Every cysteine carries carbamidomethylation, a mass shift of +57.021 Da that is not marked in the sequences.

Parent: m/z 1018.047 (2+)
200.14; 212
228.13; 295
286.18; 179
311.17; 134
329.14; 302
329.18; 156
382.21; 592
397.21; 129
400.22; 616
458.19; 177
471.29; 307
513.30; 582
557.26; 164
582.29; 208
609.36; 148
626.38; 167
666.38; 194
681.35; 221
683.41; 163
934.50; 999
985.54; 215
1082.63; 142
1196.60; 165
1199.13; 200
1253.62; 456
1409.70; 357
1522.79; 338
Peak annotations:
582.29: y(5)
681.35: y(6) +V
934.50: y(9) +PGV
1196.60: y(11) +FD
1253.62: y(12) +G
1409.70: y(14) +GV
1522.79: y(15) +L
228.13: b(2) +NI
329.18: b(3) +T
400.22: b(4) +A
513.30: b(5) +I
626.38: b(6) +L
683.41: b(7) +G
311.17: b(3)-H2O
382.21: b(4)-H2O
609.36: b(6)-NH3
666.38: b(7)-NH3
200.14: a(2)
286.18: int. ITA
Candidate: NITAILGVGFDPGVVNSYAK (secure, 99%)
Mods: none | Matched intensity: 79% | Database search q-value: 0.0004 | Residues the ladder does not order: N1-I2, F10-D11, P12-V14, N16-K20

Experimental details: Conditions of this sample: material: biological traces on historical clothing; extract: SDS-PAGE single band, trypsin digest. The proteins had been digested by trypsin. Acquired on Orbitrap Astral.